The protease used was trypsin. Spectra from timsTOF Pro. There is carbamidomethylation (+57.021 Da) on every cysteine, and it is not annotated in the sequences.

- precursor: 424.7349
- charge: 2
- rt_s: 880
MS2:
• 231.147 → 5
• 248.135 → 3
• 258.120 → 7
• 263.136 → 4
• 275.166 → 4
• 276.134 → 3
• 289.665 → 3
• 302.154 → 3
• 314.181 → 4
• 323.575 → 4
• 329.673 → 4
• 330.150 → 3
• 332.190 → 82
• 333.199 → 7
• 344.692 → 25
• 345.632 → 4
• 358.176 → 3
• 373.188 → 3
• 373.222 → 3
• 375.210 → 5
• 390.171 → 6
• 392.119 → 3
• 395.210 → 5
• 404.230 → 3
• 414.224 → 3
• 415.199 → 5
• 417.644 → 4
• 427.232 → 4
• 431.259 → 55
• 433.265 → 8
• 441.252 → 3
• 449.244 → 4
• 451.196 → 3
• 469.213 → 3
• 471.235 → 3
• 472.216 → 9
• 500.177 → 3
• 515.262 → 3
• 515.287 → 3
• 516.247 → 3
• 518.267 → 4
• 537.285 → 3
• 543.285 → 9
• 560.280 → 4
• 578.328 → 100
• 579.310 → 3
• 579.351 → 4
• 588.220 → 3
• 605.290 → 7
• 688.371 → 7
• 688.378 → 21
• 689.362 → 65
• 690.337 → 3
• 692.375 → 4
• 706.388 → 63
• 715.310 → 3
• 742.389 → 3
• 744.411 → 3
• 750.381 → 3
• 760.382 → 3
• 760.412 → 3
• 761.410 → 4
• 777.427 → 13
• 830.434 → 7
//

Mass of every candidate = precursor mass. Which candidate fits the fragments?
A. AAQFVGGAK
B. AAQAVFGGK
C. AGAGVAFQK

Choose A, AAQFVGGAK. Matched b and y ions by option: 7 for A, 5 for B and 3 for C.

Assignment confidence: confident, 99%
Identified fragments: 275.166 (y3); 332.190 (y4); 431.259 (y5); 578.328 (y6); 289.665 (y6²⁺); 706.388 (y7); 777.427 (y8); 314.181 (y4-H2O); 689.362 (y7-NH3); 760.412 (y8-NH3); 276.134 (int. QF)